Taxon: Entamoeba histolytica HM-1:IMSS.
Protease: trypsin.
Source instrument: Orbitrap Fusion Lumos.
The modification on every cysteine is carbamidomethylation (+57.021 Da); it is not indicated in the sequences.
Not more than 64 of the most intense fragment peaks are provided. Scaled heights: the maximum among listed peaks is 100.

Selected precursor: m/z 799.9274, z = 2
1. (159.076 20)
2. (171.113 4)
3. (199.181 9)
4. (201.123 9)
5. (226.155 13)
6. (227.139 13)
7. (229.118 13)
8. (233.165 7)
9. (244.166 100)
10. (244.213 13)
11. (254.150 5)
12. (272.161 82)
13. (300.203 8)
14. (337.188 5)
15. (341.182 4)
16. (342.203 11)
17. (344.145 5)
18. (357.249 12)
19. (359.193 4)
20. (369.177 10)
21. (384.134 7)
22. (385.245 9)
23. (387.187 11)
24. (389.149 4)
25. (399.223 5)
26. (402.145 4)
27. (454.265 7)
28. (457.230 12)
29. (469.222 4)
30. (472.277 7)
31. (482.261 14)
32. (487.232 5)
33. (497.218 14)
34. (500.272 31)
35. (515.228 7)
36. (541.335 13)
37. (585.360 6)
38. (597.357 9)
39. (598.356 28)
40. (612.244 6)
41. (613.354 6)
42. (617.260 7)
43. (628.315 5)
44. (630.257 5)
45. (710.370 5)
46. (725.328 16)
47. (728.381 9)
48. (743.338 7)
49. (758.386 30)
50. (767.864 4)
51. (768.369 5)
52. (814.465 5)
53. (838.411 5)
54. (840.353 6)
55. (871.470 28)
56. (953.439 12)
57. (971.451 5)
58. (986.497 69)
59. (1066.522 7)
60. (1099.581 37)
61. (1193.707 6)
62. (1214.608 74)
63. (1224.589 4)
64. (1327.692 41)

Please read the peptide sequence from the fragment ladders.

At charge 2+, a precursor m/z of 799.9274 gives a neutral mass of 1597.840 Da.

y ladder, starting at 19.018 for water plus a proton, read from the C-terminus:
y2 244.166: +225.148 = perhaps K + P (order unknown)
y3 357.249: +113.083 = L/I
y5 541.335: +184.086 = perhaps P + S (order unknown)
y6 598.356: +57.021 = G
y7 758.386: +160.030 = C(+57.02)
y8 871.470: +113.084 = L/I
y9 986.497: +115.027 = D
y10 1099.581: +113.084 = L/I
y11 1214.608: +115.027 = D
y12 1327.692: +113.084 = L/I
From the last y ion to the intact peptide (MH+): 271.16 = unidentified residues

From a start of one proton (1.007), the b ions read from the N-terminal end:
b2 159.076: +158.069 = perhaps A + S, or G + T (order unknown)
b3 272.161: +113.085 = L/I
b4 385.245: +113.084 = L/I
b5 500.272: +115.027 = D
b6 613.354: +113.082 = L/I
b7 728.381: +115.027 = D

From these steps alone: [158.069]LLDLDLCG[184.086]L[225.148]. Leu and Ile weigh the same, so both are written L.

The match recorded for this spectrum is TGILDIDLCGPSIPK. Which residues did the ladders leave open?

TG weighs 158.069, for the gap of 158.069.
PS weighs 184.085, for the gap of 184.086.
PK weighs 225.148, for the gap of 225.148.
The whole peptide comes to 1597.839 Da, against 1597.840 measured.

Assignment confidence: 0.99
Annotated peaks: 159.076 (b2) | 171.113 (GI internal) | 201.123 (SI internal) | 226.155 (y2-H2O) | 227.139 (y2-NH3) | 229.118 (LD internal) | 244.166 (y2) | 254.150 (b3-H2O) | 272.161 (b3) | 342.203 (ILD internal) | 344.145 (DID internal) | 357.249 (y3) | 385.245 (b4) | 389.149 (DLC internal) | 399.223 (GILD internal) | 402.145 (CGPS internal) | 457.230 (LDID internal) | 472.277 (a5) | 482.261 (b5-H2O) | 500.272 (b5) | 541.335 (y5) | 585.360 (a6) | 598.356 (y6) | 613.354 (b6) | 710.370 (b7-H2O) | 728.381 (b7) | 758.386 (y7) | 871.470 (y8) | 986.497 (y9) | 1099.581 (y10) | 1214.608 (y11) | 1224.589 (b12-H2O) | 1327.692 (y12)